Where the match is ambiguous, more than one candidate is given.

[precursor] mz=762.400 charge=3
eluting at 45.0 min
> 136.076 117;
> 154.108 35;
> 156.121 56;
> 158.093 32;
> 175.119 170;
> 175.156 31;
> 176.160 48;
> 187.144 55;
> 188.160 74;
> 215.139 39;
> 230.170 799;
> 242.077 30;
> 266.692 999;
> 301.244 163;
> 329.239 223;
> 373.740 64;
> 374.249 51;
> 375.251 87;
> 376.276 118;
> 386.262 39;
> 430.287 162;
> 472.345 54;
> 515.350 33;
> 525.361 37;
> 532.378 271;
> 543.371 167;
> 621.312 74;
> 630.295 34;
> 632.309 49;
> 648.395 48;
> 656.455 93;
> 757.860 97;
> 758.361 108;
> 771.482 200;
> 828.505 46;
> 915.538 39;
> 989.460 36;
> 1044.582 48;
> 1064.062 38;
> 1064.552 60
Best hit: [+229.1629]-VTLLDGSEYGC[+57.0215]DVDK[+229.1629]R
Probability correct: 99%
Elemental formula: C92[13C]8H163N23[15N]2O33S
Bonds covered: 11 of 15
Peak assignments: 136.076 -> imm(Y); 158.093 -> y1-NH3; 175.119 -> y1; 187.144 -> internal-TL-CO; 215.139 -> internal-TL; 230.170 -> cleaved tag; 266.692 -> y2^2; 301.244 -> a1; 329.239 -> b1; 373.740 -> y4^2; 430.287 -> b2; 515.350 -> y2-NH3; 525.361 -> b3-H2O; 532.378 -> y2; 543.371 -> b3; 621.312 -> y8^2; 656.455 -> b4; 757.860 -> y11^2; 758.361 -> y11^2+i; 771.482 -> b5; 828.505 -> b6; 915.538 -> b7; 1044.582 -> b8

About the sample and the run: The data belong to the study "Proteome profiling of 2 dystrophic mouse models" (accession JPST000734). Sample organism: Mus musculus. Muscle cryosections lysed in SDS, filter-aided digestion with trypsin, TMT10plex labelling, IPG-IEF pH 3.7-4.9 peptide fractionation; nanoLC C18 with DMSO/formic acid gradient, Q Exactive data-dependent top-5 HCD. The sample: strain: C57BL/6 background; material: tibialis anterior muscle; health: mixed: healthy and Duchenne muscular dystrophy models; time: 16 weeks of age; multiplexed genotypes: wild type, mdx, mdx52 (3 mice each); fraction: IEF fraction 29. The protease here was trypsin. These are HCD spectra acquired on Q Exactive.